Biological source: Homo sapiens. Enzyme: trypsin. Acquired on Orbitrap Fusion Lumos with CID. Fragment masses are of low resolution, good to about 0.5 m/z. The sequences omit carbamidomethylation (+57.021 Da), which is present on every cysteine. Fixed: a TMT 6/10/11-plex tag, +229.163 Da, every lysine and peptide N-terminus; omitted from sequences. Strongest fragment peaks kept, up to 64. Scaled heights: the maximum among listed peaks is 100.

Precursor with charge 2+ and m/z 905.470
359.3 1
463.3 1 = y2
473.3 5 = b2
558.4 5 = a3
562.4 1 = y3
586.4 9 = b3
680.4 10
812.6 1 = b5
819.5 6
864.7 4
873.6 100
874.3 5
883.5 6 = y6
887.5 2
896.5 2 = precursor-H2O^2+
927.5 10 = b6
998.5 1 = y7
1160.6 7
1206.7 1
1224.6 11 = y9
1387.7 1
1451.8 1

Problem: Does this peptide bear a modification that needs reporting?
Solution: Yes; oxidation on M9.

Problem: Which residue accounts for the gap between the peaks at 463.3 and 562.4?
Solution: Difference 99.1, in line with valine (V) (residue mass 99.1).

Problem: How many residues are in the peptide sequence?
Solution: Number of residues: 12.

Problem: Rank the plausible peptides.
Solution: ENIPEDSSM[Oxidation]VSK
How sure: confident

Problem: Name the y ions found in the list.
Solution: y2, y3, y6, y7 and y9.

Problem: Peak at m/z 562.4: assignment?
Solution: The identity of the m/z 562.4 peak is y3: the last 3 residues (VSK), charge 1+.